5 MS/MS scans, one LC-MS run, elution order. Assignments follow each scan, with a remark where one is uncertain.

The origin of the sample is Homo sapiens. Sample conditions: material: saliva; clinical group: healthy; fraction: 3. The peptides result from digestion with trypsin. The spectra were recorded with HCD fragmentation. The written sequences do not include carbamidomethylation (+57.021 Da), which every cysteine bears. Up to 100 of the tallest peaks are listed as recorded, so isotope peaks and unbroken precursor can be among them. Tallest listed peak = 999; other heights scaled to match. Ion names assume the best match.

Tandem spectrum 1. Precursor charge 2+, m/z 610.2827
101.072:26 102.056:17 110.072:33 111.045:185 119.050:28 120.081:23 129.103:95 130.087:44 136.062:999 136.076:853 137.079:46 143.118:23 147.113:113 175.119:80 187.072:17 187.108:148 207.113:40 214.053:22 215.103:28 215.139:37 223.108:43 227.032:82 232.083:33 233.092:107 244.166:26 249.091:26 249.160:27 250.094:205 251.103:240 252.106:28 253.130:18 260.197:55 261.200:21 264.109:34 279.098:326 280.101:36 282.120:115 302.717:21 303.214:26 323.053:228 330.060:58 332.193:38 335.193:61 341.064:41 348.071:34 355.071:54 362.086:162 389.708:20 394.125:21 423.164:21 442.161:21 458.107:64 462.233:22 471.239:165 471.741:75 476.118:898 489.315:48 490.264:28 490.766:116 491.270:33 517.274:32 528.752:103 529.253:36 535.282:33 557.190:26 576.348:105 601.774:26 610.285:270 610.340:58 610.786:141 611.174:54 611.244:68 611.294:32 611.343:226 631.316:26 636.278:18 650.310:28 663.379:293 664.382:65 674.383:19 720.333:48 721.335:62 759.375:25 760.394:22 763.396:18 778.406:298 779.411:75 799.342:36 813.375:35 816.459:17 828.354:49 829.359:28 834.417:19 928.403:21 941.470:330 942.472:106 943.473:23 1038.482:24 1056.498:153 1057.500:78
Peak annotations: 147.11 is y1 +K, 303.21 is y2 +R, 489.32 is y4 +SV, 576.35 is y5 +S, 663.38 is y6 +S, 332.19 is y6(2+), 778.41 is y7 +D, 389.71 is y7(2+), 941.47 is y8 +Y, 471.24 is y8(2+), 1056.50 is y9 +D, 528.75 is y9(2+), 279.10 is b2 +YD, 442.16 is b3 +Y, 557.19 is b4 +D, 129.10 is y1-H2O, 130.09 is y1-NH3, 760.39 is y7-H2O, 462.23 is y8-H2O(2+), 1038.48 is y9-H2O, 251.10 is a2, 601.77 is p-NH3(2+), 610.29 is p(2+), 394.13 is int(DYD), 136.08 is imm(Y), 137.08 is imm(Y) M+1, 252.11 is a2 M+1, 280.10 is b2 M+1, 471.74 is y8(2+) M+1, 529.25 is y9(2+) M+1, 610.79 is p(2+) M+1, 664.38 is y6 M+1, 779.41 is y7 M+1, 942.47 is y8 M+1, 943.47 is y8 M+2, 1057.50 is y9 M+1
What it could be:
- YDYDSSSVRK (high)
Explained intensity: 45%; Source protein: Protein Niban 2 (NIBAN2, Q96TA1)

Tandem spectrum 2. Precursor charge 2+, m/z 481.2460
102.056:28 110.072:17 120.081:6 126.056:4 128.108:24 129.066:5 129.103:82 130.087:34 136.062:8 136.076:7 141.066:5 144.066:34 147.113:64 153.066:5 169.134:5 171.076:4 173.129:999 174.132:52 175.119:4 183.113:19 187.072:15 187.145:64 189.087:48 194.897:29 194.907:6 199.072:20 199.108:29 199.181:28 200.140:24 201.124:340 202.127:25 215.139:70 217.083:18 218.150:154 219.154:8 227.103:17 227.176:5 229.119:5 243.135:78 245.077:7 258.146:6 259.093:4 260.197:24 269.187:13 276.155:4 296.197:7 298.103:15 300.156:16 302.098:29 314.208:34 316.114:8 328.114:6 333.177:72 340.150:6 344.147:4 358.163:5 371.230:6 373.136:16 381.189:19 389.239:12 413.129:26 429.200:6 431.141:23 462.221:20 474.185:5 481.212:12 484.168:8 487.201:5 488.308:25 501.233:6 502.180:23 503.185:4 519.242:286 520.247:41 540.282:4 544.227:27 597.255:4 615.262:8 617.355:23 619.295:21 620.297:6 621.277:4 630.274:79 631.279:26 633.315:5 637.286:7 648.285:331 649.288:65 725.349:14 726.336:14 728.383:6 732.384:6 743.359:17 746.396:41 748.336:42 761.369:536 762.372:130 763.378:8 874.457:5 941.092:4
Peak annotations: 147.11 is y1 +K, 218.15 is y2 +A, 333.18 is y3 +D, 462.22 is y4 +Q[Deamidated], 519.24 is y5 +G, 648.29 is y6 +E, 761.37 is y7 +L, 381.19 is y7(2+), 874.46 is y8 +L, 201.12 is b2 +SL, 314.21 is b3 +L, 129.10 is y1-H2O, 130.09 is y1-NH3, 200.14 is y2-H2O, 501.23 is y5-H2O, 630.27 is y6-H2O, 743.36 is y7-H2O, 183.11 is b2-H2O, 296.20 is b3-H2O, 726.34 is b7-H2O, 173.13 is a2, 187.07 is int(EG), 199.18 is int(LL-CO), 215.14 is int(LE-CO), 217.08 is int(Q[Deamidated]D-CO), 227.18 is int(LL), 243.14 is int(LE), 245.08 is int(Q[Deamidated]D), 298.10 is int(EGQ[Deamidated]-H2O), 300.16 is int(LEG), 302.10 is int(GQ[Deamidated]D), 316.11 is int(EGQ[Deamidated]), 373.14 is int(GQ[Deamidated]DA), 429.20 is int(LEGQ[Deamidated]), 431.14 is int(EGQ[Deamidated]D), 102.06 is imm(E), 174.13 is a2 M+1, 202.13 is b2 M+1, 219.15 is y2 M+1, 520.25 is y5 M+1, 631.28 is y6-H2O M+1, 649.29 is y6 M+1, 762.37 is y7 M+1, 763.38 is y7 M+2
What it could be:
- SLLEGQ[Deamidated]DAK (high)
Explained intensity: 83%

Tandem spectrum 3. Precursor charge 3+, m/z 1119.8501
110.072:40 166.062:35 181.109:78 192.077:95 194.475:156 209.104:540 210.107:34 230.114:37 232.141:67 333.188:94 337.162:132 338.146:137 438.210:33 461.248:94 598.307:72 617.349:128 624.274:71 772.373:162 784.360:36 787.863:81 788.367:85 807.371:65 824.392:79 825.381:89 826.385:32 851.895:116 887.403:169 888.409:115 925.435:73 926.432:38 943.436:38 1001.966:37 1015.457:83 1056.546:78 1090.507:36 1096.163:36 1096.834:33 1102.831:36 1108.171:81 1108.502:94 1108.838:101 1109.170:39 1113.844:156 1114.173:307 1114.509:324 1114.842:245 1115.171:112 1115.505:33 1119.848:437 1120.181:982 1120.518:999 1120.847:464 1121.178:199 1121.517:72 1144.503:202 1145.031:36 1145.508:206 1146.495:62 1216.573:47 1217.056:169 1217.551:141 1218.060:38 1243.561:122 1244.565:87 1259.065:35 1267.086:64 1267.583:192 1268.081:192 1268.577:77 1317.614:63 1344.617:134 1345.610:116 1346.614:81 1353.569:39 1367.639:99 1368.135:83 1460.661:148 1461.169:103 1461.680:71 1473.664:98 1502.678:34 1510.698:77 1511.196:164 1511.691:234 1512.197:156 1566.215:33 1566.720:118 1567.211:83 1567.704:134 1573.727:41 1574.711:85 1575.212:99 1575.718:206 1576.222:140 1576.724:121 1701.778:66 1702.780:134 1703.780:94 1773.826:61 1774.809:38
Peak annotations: 232.14 is y2 +GR, 333.19 is y3 +T, 461.25 is y4 +Q, 598.31 is y5 +H, 772.37 is y7 +SS, 887.40 is y8 +D, 1015.46 is y9 +Q, 1144.50 is y10 +E, 1243.56 is y11 +V, 1344.62 is y12 +T, 1573.73 is y14 +TQ, 1701.78 is y16 +GA, 1001.97 is y19(2+) +TQ[Deamidated]A, 1145.03 is y22(2+) +GTQ, 1217.06 is y24(2+) +GS, 1267.58 is y25(2+) +T, 1367.64 is y27(2+) +TV, 1460.66 is y29(2+) +GE, 1511.20 is y30(2+) +T, 1096.16 is y32(3+) +HQ, 209.10 is b2 +AH, 337.16 is b3 +Q, 438.21 is b4 +T, 624.27 is b6 +GE, 824.39 is b8 +TV, 925.44 is b9 +T, 943.44 is b20(2+), 1259.07 is y25-NH3(2+), 1502.68 is y30-NH3(2+), 1566.22 is y31-H2O(2+), 1566.72 is y31-NH3(2+), 807.37 is b8-NH3, 784.36 is b16-H2O(2+), 181.11 is a2, 1113.84 is p-H2O(3+), 1119.85 is p(3+), 230.11 is int(QT), 110.07 is imm(H), 210.11 is b2 M+1, 888.41 is y8 M+1, 926.43 is b9 M+1, 1114.17 is p-H2O(3+) M+1, 1114.51 is p-H2O(3+) M+2, 1114.84 is p-H2O(3+) M+3, 1120.18 is p(3+) M+1, 1120.52 is p(3+) M+2, 1120.85 is p(3+) M+3, 1145.51 is y10 M+1, 1217.55 is y24(2+) M+1, 1218.06 is y24(2+) M+2, 1244.57 is y11 M+1, 1268.08 is y25(2+) M+1, 1268.58 is y25(2+) M+2, 1345.61 is y12 M+1, 1346.61 is y12 M+2, 1368.14 is y27(2+) M+1, 1461.17 is y29(2+) M+1, 1461.68 is y29(2+) M+2, 1511.69 is y30(2+) M+1, 1512.20 is y30(2+) M+2, 1567.21 is y31-NH3(2+) M+1, 1567.70 is y31-NH3(2+) M+2, 1702.78 is y16 M+1, 1703.78 is y16 M+2
What it could be:
- AHQTGETVTGSGTQTQ[Deamidated]AGATQTVEQDSSHQTGR (medium)
- AHQTGETVTGSGTQ[Deamidated]TQAGATQTVEQDSSHQTGR (very low)
Source protein: Cornulin (CRNN, Q9UBG3)

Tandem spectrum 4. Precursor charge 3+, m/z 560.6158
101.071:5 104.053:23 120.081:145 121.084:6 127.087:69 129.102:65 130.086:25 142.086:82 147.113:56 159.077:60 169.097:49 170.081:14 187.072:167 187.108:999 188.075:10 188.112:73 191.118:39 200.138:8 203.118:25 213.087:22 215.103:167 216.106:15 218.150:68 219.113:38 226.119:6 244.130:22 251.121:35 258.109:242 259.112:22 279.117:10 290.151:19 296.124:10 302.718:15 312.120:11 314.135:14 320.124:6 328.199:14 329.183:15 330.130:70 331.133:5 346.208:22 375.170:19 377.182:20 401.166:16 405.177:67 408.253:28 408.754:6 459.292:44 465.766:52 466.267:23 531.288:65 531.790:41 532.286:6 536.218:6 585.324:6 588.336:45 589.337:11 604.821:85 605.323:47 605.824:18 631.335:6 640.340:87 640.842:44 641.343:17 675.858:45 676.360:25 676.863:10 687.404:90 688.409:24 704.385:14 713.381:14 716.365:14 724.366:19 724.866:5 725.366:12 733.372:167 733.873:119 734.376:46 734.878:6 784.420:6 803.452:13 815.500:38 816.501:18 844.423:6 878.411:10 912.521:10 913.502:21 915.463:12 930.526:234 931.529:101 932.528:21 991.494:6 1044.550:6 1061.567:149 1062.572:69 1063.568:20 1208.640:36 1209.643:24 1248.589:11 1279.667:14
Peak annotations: 147.11 is y1 +K, 218.15 is y2 +A, 346.21 is y3 +Q, 459.29 is y4 +L, 588.34 is y5 +E, 687.40 is y6 +V, 815.50 is y7 +K, 408.25 is y7(2+), 930.53 is y8 +N[Deamidated], 465.77 is y8(2+), 1061.57 is y9 +M, 531.29 is y9(2+), 1208.64 is y10 +F, 604.82 is y10(2+), 1279.67 is y11 +A, 640.34 is y11(2+), 675.86 is y12(2+) +A, 733.37 is y13(2+) +D, 215.10 is b2 +DV, 330.13 is b3 +D, 401.17 is b4 +A, 129.10 is y1-H2O, 130.09 is y1-NH3, 200.14 is y2-H2O, 328.20 is y3-H2O, 329.18 is y3-NH3, 912.52 is y8-H2O, 913.50 is y8-NH3, 1044.55 is y9-NH3, 631.34 is y11-H2O(2+), 724.37 is y13-H2O(2+), 312.12 is b3-H2O, 187.11 is a2, 159.08 is int(DA-CO), 187.07 is int(DA), 191.12 is int(AF-CO), 219.11 is int(AF), 244.13 is int(N[Deamidated]K), 251.12 is int(FM-CO), 258.11 is int(DAA), 279.12 is int(FM), 290.15 is int(AAF), 375.17 is int(MN[Deamidated]K), 405.18 is int(DAAF), 101.07 is imm(Q), 104.05 is imm(M), 120.08 is imm(F), 121.08 is imm(F) M+1, 188.08 is int(DA) M+1, 188.11 is a2 M+1, 216.11 is b2 M+1, 259.11 is int(DAA) M+1, 331.13 is b3 M+1, 408.75 is y7(2+) M+1, 466.27 is y8(2+) M+1, 531.79 is y9(2+) M+1, 589.34 is y5 M+1, 605.32 is y10(2+) M+1, 605.82 is y10(2+) M+2, 640.84 is y11(2+) M+1, 641.34 is y11(2+) M+2, 676.36 is y12(2+) M+1, 676.86 is y12(2+) M+2, 688.41 is y6 M+1, 724.87 is y13-H2O(2+) M+1, 733.87 is y13(2+) M+1, 734.38 is y13(2+) M+2, 734.88 is y13(2+) M+3, 816.50 is y7 M+1, 931.53 is y8 M+1, 932.53 is y8 M+2, 1062.57 is y9 M+1, 1063.57 is y9 M+2, 1209.64 is y10 M+1
What it could be:
- DVDAAFMN[Deamidated]KVELQAK (high)
Explained intensity: 91%; Source protein: Keratin, type II cytoskeletal 2 oral (KRT76, Q01546)

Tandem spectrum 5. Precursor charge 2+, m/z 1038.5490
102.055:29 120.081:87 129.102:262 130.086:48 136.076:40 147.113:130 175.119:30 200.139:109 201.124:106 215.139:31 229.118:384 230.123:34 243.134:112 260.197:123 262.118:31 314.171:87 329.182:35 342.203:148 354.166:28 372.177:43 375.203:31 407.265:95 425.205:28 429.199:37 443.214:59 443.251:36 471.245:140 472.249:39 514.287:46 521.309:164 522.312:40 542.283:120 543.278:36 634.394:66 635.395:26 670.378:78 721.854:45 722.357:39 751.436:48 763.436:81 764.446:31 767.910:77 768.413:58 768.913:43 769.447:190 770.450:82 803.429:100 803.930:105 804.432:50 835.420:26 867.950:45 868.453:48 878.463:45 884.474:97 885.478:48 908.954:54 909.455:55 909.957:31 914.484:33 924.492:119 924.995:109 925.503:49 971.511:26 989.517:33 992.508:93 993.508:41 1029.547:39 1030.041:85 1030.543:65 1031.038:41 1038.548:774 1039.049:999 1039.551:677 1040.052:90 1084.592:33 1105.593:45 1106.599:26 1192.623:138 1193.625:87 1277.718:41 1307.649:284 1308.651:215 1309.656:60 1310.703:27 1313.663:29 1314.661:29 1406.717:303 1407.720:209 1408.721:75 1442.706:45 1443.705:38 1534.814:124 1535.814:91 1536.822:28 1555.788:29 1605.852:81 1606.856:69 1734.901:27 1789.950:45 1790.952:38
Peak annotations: 147.11 is y1 +K, 260.20 is y2 +L, 407.27 is y3 +F, 521.31 is y4 +N, 634.39 is y5 +I, 763.44 is y6 +E, 878.46 is y7 +D, 992.51 is y8 +N, 1105.59 is y9 +L, 1192.62 is y10 +S, 1307.65 is y11 +D, 1406.72 is y12 +V, 1534.81 is y13 +K, 767.91 is y13(2+), 1605.85 is y14 +A, 803.43 is y14(2+), 1734.90 is y15 +E, 867.95 is y15(2+), 924.49 is y16(2+) +L, 229.12 is b2 +VE, 342.20 is b3 +L, 471.25 is b4 +E, 542.28 is b5 +A, 670.38 is b6 +K, 769.45 is b7 +V, 884.47 is b8 +D, 971.51 is b9 +S, 1084.59 is b10 +L, 1313.66 is b12 +ND, 1442.71 is b13 +E, 721.85 is b13(2+), 1555.79 is b14 +I, 835.42 is b15(2+) +N, 908.95 is b16(2+) +F, 129.10 is y1-H2O, 130.09 is y1-NH3, 751.44 is b7-H2O, 201.12 is a2, 443.25 is a4, 514.29 is a5, 1029.55 is p-H2O(2+), 1030.04 is p-NH3(2+), 1038.55 is p(2+), 200.14 is int(AK), 215.14 is int(EL-CO), 243.13 is int(EL), 262.12 is int(NF), 314.17 is int(LEA), 329.18 is int(EAK), 354.17 is int(ELE-H2O), 372.18 is int(ELE), 375.20 is int(INF), 443.21 is int(ELEA), 102.06 is imm(E), 120.08 is imm(F), 230.12 is b2 M+1, 472.25 is b4 M+1, 522.31 is y4 M+1, 635.40 is y5 M+1, 722.36 is b13(2+) M+1, 764.45 is y6 M+1, 768.41 is y13(2+) M+1, 768.91 is y13(2+) M+2, 770.45 is b7 M+1, 803.93 is y14(2+) M+1, 804.43 is y14(2+) M+2, 868.45 is y15(2+) M+1, 885.48 is b8 M+1, 909.46 is b16(2+) M+1, 909.96 is b16(2+) M+2, 925.00 is y16(2+) M+1, 925.50 is y16(2+) M+2, 993.51 is y8 M+1, 1030.54 is p-NH3(2+) M+1, 1031.04 is p-NH3(2+) M+2, 1039.05 is p(2+) M+1, 1039.55 is p(2+) M+2, 1040.05 is p(2+) M+3, 1106.60 is y9 M+1, 1193.63 is y10 M+1, 1308.65 is y11 M+1, 1309.66 is y11 M+2, 1314.66 is b12 M+1, 1407.72 is y12 M+1, 1408.72 is y12 M+2, 1443.71 is b13 M+1, 1535.81 is y13 M+1, 1536.82 is y13 M+2, 1606.86 is y14 M+1
What it could be:
- VELEAKVDSLNDEINFLK (high)
Explained intensity: 96%; Source protein: Keratin, type II cytoskeletal 4 (KRT4, P19013)